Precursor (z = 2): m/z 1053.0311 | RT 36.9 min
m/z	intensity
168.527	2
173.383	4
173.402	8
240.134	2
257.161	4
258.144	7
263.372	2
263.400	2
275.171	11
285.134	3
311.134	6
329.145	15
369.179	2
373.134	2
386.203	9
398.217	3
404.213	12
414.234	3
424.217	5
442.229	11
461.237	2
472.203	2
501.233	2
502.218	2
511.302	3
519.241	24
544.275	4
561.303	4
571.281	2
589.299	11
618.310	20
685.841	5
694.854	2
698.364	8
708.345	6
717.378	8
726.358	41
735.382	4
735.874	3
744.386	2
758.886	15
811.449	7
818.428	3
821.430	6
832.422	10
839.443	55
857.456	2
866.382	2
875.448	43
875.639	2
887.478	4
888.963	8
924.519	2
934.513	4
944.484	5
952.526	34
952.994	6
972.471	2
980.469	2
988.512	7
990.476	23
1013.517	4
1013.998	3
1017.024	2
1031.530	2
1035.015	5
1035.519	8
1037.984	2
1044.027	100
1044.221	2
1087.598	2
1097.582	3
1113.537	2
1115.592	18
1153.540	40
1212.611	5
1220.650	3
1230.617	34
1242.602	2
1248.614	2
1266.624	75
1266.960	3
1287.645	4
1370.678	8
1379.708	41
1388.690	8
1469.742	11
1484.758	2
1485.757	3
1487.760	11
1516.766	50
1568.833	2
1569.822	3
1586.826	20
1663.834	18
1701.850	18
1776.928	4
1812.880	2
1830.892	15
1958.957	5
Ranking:
  EAQLFHILYDGTVVDEQK	very strong
Modified residues: none
Chemical formula: C95H145N23O31
Intensity explained: 92%
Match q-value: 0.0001
Protein: Proteasome subunit alpha 2 (prcA2, A0A0D8FY35)
Residues: 133-150
Organism: Ferrimicrobium acidiphilum
Observed mass: 2104.048 Da
Residues the ladder does not order: none
Peaks accounted for: y2-H2O at 257.161, y2-NH3 at 258.144, y2 at 275.171, int FH at 285.134, b3-H2O at 311.134, b3 at 329.145, int DEQ at 373.134, y3-H2O at 386.203, int LFH at 398.217, y3 at 404.213, a4 at 414.234, b4-H2O at 424.217, b4 at 442.229, int VDEQ at 472.203, y4-H2O at 501.233, y4-NH3 at 502.218, int LFHI at 511.302, y4 at 519.241, a5 at 561.303, b5 at 589.299, y5 at 618.310, b12-H2O(2+) at 685.841, b12(2+) at 694.854, a6 at 698.364, b6-H2O at 708.345, y6 at 717.378, b6 at 726.358, b13-H2O(2+) at 735.382, b13-NH3(2+) at 735.874, b13(2+) at 744.386, y13(2+) at 758.886, a7 at 811.449, y7 at 818.428, b7-H2O at 821.430, y14(2+) at 832.422, b7 at 839.443, y8 at 875.448, y15(2+) at 888.963, b8-H2O at 934.513, y16-NH3(2+) at 944.484, b8 at 952.526, y16(2+) at 952.994, y9-H2O at 972.471, y17(2+) at 988.512, y9 at 990.476, parent-H2O(2+) at 1044.027, a9 at 1087.598, b9-H2O at 1097.582, b9 at 1115.592, y10 at 1153.540, b10-H2O at 1212.611, b10 at 1230.617, y11-H2O at 1248.614, y11 at 1266.624, b11 at 1287.645, b12-H2O at 1370.678, y12 at 1379.708, b12 at 1388.690, b13-H2O at 1469.742, b13 at 1487.760, y13 at 1516.766, b14 at 1586.826, y14 at 1663.834, b15 at 1701.850, y15 at 1776.928, b16-H2O at 1812.880, b16 at 1830.892, b17 at 1958.957

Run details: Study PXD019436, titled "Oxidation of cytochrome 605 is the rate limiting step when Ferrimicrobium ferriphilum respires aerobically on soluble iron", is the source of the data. Organism: Ferrimicrobium acidiphilum DSM 19497. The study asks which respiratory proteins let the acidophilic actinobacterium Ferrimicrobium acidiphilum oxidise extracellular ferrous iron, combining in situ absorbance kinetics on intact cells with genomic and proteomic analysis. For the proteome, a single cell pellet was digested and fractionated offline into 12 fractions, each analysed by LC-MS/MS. The enzyme used for digestion was trypsin. The instrument in this experiment was Orbitrap Fusion; ions were fragmented by HCD.